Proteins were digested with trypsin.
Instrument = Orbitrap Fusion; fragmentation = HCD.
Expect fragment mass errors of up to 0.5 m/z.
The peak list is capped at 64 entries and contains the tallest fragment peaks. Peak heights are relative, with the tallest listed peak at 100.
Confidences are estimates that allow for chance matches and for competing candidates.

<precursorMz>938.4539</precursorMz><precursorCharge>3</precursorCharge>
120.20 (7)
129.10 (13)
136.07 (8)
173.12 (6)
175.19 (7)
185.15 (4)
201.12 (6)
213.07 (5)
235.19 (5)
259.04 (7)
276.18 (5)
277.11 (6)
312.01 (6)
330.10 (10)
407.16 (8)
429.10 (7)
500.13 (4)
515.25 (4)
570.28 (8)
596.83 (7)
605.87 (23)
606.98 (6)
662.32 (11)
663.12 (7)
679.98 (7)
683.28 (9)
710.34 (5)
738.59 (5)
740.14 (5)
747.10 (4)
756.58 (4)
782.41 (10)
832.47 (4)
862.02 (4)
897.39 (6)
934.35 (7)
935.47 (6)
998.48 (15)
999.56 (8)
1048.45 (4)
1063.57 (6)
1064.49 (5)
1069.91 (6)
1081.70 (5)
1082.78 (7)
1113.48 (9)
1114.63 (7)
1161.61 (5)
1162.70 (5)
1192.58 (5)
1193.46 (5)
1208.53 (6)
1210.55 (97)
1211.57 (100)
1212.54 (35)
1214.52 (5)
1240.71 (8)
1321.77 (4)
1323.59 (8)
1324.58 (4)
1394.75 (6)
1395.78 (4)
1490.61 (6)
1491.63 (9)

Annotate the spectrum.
{"120.20": "imm. F", "136.07": "imm. Y", "175.19": "y1", "276.18": "y2", "407.16": "y3", "570.28": "y4", "605.87": "y10^2", "662.32": "y11^2", "683.28": "y5", "710.34": "b12^2", "782.41": "y6", "832.47": "b7", "897.39": "y7", "998.48": "y8", "999.56": "y8 M+1", "1048.45": "b9", "1113.48": "y9", "1114.63": "y9 M+1", "1161.61": "b10", "1192.58": "y10-18", "1193.46": "y10-18 M+1", "1210.55": "y10", "1323.59": "y11", "1324.58": "y11 M+1", "1394.75": "y12", "1395.78": "y12 M+1", "1490.61": "b13"}

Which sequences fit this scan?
{"GIKQEEFESIEEALPDTDVLYMTR": "very strong, 99%"}

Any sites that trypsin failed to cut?
Yes: after K3 (1 in all).

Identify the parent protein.
Multifunctional protein CAD (cad.L, A0A8J1KQN7), residues 2146 to 2169 (not unique: other genes encoding it, 1).

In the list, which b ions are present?
b7, b9, b10, b12 and b13.

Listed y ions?
y1, y2, y3, y4, y5, y6, y7, y8, y9, y10, y11 and y12.